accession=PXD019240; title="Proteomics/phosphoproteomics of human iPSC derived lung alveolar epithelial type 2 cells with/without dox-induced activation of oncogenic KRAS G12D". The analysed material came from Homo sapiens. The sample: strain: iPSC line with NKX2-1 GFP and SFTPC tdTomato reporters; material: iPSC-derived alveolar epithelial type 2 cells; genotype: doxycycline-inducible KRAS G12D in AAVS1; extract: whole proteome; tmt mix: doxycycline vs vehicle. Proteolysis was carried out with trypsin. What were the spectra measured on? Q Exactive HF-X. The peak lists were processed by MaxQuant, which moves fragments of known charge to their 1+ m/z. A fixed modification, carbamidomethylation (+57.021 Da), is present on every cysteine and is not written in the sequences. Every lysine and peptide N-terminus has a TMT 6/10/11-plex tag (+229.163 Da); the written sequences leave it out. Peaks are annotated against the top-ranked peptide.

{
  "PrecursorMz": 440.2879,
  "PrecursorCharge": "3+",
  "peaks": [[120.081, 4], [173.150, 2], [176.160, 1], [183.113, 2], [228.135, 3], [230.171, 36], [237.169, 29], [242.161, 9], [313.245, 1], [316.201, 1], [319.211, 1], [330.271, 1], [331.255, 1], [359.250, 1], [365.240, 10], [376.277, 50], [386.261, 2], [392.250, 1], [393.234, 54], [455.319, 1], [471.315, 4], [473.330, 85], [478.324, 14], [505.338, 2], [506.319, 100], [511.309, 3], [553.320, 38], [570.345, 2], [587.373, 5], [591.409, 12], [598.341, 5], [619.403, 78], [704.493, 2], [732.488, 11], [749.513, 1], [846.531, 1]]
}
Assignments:
y1 +K: 376.277
y2 +P: 473.330
y2++: 237.169
y3 +N: 587.373
b1 +Y: 393.234
b2 +L: 506.319
b3 +L: 619.403
b4 +L: 732.488
b5 +N: 846.531
y1-NH3: 359.250
y2-H2O: 455.319
y3-NH3: 570.345
a1: 365.240
a2: 478.324
a3: 591.409
a4: 704.493
internal LN: 228.135
whole tag: 230.171
Shortlist:
#1 YLLLNPK (confidence 99%)
Modified residues: only the fixed ones
Chemical formula: C58[13C]8H109N11[15N]2O14
Monoisotopic mass: 1317.8426 Da
Error: -0.6 ppm
Share of listed intensity explained: 86%
Bond coverage: 6 of 6
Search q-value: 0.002
Source protein: Transcription elongation regulator 1 (TCERG1, O14776)
Position in protein: 694-700
Species: Homo sapiens
Precursor neutral mass: 1317.842 Da